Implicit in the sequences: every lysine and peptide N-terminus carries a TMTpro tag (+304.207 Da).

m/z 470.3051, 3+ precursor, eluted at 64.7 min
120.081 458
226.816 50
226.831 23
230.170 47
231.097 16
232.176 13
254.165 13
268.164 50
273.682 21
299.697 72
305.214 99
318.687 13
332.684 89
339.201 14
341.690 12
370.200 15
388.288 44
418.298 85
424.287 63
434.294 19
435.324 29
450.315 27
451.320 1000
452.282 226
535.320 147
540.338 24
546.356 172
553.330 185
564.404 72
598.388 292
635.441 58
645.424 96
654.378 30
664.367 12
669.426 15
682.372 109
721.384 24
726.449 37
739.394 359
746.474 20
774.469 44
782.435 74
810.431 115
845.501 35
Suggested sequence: LQVEAIK
Estimated probability: 0.99
Other possibilities: nothing close
PTMs: only the fixed ones
Theoretical neutral mass: 1407.8946 Da
Matched intensity: 38%
Bonds covered: 6 of 6
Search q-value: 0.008
Precursor neutral mass: 1407.893 Da
Order taken from the database: none
Fragment matches:
mz,ion
451.320,y1
546.356,b2
305.214,intact tag
645.424,b3
418.298,b1
564.404,y2
635.441,y3
774.469,b4
845.501,b5
746.474,y4-H2O
434.294,y1-NH3
Looks chimeric with: FTEGAFK, charge 3, m/z 469.94; its peaks: b2 553.330, y2 598.388, y3 669.426, b3 682.372, y4 726.449, b4 739.394, b5 810.431

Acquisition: Proteins were proteolysed with trypsin. Measurements were performed with Orbitrap Fusion Lumos as the instrument.